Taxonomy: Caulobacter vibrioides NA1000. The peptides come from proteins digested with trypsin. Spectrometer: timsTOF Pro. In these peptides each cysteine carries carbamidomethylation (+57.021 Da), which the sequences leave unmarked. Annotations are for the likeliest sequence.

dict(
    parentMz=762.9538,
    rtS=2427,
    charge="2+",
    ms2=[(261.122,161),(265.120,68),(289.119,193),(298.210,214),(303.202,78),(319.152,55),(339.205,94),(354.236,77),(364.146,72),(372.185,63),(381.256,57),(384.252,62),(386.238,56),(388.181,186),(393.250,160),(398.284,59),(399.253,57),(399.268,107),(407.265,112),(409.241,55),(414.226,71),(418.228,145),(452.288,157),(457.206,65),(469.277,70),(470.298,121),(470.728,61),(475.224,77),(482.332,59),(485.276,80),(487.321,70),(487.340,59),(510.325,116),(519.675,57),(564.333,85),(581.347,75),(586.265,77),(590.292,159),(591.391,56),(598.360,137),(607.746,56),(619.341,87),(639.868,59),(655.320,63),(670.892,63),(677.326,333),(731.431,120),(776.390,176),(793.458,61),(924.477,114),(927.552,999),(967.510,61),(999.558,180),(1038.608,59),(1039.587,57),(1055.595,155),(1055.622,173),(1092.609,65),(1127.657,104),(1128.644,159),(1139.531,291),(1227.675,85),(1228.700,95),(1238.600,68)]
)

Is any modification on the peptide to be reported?
No.

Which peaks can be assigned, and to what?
[(418.228, "y_4"), (731.431, "y_7"), (927.552, "y_9"), (1055.622, "y_10"), (1227.675, "y_12"), (670.892, "y_13++"), (298.210, "b_3"), (399.253, "b_4"), (470.298, "b_5"), (598.360, "b_6"), (381.256, "b_4-H2O"), (452.288, "b_5-H2O")]

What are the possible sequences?
  AILTAQPVLTVVDGK [high]